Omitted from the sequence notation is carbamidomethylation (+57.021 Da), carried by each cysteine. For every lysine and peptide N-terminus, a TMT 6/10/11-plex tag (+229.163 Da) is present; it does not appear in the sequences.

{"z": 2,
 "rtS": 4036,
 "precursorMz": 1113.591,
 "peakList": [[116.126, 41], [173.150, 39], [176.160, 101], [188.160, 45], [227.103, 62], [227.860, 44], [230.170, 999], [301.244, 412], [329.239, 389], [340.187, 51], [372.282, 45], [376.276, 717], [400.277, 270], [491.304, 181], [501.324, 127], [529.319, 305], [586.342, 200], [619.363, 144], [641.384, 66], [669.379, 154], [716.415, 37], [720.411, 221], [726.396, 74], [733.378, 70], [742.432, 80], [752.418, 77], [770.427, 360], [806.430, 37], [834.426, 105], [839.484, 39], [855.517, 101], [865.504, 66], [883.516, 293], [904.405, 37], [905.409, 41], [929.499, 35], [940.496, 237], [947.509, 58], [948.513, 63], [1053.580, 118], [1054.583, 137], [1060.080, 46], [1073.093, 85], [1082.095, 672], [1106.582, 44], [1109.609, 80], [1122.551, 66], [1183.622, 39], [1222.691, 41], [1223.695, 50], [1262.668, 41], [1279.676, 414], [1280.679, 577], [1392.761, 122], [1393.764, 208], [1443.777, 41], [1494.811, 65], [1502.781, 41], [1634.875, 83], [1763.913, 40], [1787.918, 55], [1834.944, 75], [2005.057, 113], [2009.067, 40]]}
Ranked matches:
* VAEGM(+15.99)TLPELGYTQDK 0.99
Modified residues: oxidation on M5
Molecular formula: C92[13C]8H162N20[15N]2O32S
Explained intensity: 73%
Bond coverage: 13 of 15
Protein: Pyruvate carboxylase (Pcb, Q0E9E2)
Location: 353-368
Species: Drosophila melanogaster
Observed mass: 2225.167 Da
Stretches of unproven order: P8-E9, G11-Y12
Fragment matches: 227.103 internal PE | 230.170 intact tag | 301.244 a1 | 329.239 b1 | 340.187 internal LPE | 372.282 a2 | 376.276 y1 | 400.277 b2 | 491.304 y2 | 501.324 a3 | 529.319 b3 | 586.342 b4 | 619.363 y3 | 669.379 b5-CH4SO | 720.411 y4 | 733.378 b5 | 770.427 b6-CH4SO | 806.430 a6 | 834.426 b6 | 883.516 b7-CH4SO | 929.499 b7-H2O | 940.496 y6 | 947.509 b7 | 948.513 b7 13C | 1053.580 y7 | 1054.583 y7 13C | 1109.609 b9-CH4SO | 1222.691 b10-CH4SO | 1223.695 b10-CH4SO 13C | 1279.676 y9 | 1280.679 y9 13C | 1392.761 y10

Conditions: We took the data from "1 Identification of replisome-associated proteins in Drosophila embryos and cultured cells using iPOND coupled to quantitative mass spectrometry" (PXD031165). The sample comes from Drosophila melanogaster. Recorded for this sample: extract: iPOND streptavidin pull-down of EdU-labelled nascent chromatin; multiplexed conditions: EdU pulse and thymidine chase replicates. Protease: trypsin. Fragmentation used: HCD.